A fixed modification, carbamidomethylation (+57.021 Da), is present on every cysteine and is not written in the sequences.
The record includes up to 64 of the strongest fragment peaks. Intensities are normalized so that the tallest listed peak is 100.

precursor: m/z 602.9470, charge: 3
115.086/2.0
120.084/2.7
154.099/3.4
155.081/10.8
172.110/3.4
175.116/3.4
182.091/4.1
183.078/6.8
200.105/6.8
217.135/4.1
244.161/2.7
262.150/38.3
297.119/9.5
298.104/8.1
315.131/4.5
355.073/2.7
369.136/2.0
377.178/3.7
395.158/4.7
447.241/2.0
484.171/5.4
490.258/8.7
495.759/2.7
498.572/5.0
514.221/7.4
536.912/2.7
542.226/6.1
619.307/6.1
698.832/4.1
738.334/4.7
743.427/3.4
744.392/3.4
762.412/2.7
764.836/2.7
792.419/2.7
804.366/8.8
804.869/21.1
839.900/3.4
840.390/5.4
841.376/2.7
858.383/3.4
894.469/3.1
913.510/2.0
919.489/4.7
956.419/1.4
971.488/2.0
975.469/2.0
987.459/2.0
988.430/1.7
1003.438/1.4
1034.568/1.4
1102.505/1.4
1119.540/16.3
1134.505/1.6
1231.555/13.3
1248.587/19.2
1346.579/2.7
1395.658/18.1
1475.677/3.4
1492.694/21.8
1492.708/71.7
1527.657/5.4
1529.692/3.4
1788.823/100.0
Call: QADPFEERTNELDSR
Confidence: very strong
Modifications: none | Molecular formula: C74H115N23O30 | Precursor error: +0.6 ppm | Explained intensity: 54% | Cleavages seen: 12 of 14 | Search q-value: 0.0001 | Measured neutral mass: 1805.819 Da
Ions assigned:
120.084 F immonium
172.110 a2
175.116 y1
182.091 b2-H2O
183.078 b2-NH3
200.105 b2
262.150 y2
297.119 b3-H2O
298.104 b3-NH3
315.131 b3
377.178 y3
395.158 b4-NH3
490.258 y4
495.759 y8^2
542.226 b5-NH3
619.307 y5
738.334 y12-NH3^2
764.836 b13-NH3^2
804.366 y13^2
839.900 y14^2
956.419 b8-NH3
1102.505 y9-NH3
1119.540 y9
1231.555 y10-NH3
1248.587 y10
1395.658 y11
1475.677 y12-NH3
1492.708 y12
1527.657 b13-H2O

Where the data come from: Sample conditions: organism: Schwanniomyces etchellsii; strain: CECT 11406; material: yeast cells. Proteins were subjected to digestion with trypsin. The mass spectrometer used for acquisition was TripleTOF 6600+.